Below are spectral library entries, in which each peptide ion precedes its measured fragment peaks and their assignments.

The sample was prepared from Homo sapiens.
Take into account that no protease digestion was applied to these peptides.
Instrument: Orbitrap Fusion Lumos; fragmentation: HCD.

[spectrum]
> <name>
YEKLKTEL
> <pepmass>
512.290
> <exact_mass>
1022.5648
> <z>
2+
(129.1023, 45.1)
(132.1020, 13.3) y1
(136.0758, 83.5) immonium Y
(182.0811, 2.9)
(197.1284, 3.7)
(202.0863, 4.8)
(203.1027, 4.1) TE-CO internal
(226.1550, 30.7)
(231.0975, 14.3) TE internal
(240.1343, 8.6) EK-H2O internal
(242.1863, 9.9) KL internal
(243.1340, 18.8) y2-H2O
(247.1077, 2.6)
(258.1447, 2.5) EK internal
(261.1446, 2.7) y2
(265.1183, 75.7) a2
(293.1132, 37.6) b2
(343.2341, 3.5) LKT internal
(357.7232, 8.1) y6-NH3²⁺
(362.1923, 6.5) y3
(364.2092, 3.3)
(366.2367, 19.0) y6²⁺
(370.2811, 8.6) KLK internal
(371.2292, 3.0) EKL internal
(382.2206, 3.2) b6²⁺
(417.6998, 2.6)
(421.2082, 6.5) b3
(421.7529, 15.5) y7-H2O²⁺
(428.7316, 4.9)
(430.7581, 10.3) y7²⁺
(432.7451, 5.6)
(435.3076, 2.7)
(437.7367, 8.1) b7-H2O²⁺
(446.7420, 21.3) b7²⁺
(455.7476, 23.9)
(463.2677, 2.8)
(471.3302, 3.0) KLKT internal
(472.2771, 6.1) y4-H2O
(489.2874, 6.7)
(490.2870, 26.3) y4
(494.2789, 8.4)
(499.3240, 3.3) EKLK internal
(503.2841, 14.1) p-H2O²⁺
(516.2812, 4.7) b4-H2O
(534.2927, 16.6) b4
(564.3502, 2.5)
(582.3624, 4.2)
(585.3610, 3.7) y5-H2O
(600.3721, 17.4)
(603.3714, 35.1) y5
(618.3831, 5.0)
(662.3886, 8.0) b5
(711.4048, 5.4)
(713.4556, 10.7) y6-H2O
(727.4129, 4.3)
(729.4156, 10.7)
(731.4666, 100.0) y6
(763.4343, 7.0) b6
(828.4736, 2.7)
(842.4999, 10.1) y7-H2O
(860.5093, 30.2) y7
(874.4735, 2.8) b7-H2O
(892.4786, 9.2) b7
(910.4890, 6.7)
Match confidence: firm